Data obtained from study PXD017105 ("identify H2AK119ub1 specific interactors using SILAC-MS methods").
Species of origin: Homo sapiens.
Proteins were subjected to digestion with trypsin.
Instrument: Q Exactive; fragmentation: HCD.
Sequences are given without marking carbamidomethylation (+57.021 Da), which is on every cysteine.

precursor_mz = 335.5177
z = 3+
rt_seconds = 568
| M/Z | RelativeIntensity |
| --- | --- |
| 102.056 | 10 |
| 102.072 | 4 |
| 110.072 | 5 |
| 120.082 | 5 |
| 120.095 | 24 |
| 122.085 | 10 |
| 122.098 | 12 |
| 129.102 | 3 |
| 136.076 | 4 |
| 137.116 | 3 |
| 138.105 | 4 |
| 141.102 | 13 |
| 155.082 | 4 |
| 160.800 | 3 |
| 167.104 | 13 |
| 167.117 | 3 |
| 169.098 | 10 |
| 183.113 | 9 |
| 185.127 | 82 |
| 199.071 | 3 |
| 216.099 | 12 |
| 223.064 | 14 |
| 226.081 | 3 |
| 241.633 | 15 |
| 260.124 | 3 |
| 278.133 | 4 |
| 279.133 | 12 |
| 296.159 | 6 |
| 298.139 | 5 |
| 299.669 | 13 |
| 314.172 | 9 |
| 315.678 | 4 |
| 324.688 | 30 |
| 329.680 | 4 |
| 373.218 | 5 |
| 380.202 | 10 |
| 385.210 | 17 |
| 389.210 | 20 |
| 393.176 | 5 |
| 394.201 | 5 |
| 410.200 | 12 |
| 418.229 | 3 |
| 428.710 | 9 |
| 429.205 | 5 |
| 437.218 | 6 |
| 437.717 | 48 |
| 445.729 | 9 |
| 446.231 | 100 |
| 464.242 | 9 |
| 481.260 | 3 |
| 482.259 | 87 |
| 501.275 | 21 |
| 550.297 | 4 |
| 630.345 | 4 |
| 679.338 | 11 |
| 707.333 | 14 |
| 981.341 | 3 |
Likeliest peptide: LNER(+10)PAER(+10)
Certainty: 0.99
Modified residues: a heavy SILAC label on R4 and a heavy SILAC label on R8 | Elemental formula: C28[13C]12H69N7[15N]8O14 | Theoretical neutral mass: 1003.5314 Da | Error: -0.1 ppm | Bonds covered: 7 of 7 | Protein match: RNA cytidine acetyltransferase (NAT10, Q9H0A0) | Residues: 698-705 | Measured neutral mass: 1003.531 Da | Order not fixed by the main ion series: none
Fragment matches: 185.13: y1; 314.17: y2; 385.21: y3; 482.26: y4; 241.63: y4++; 324.69: y5++; 389.21: y6++; 446.23: y7++; 167.12: y1-H2O; 296.16: y2-H2O; 380.20: y6-H2O++; 437.72: y7-NH3++; 141.10: int. PA-CO; 169.10: int. PA; 298.14: int. PAE; 410.20: int. NER(+10); 102.06: immonium E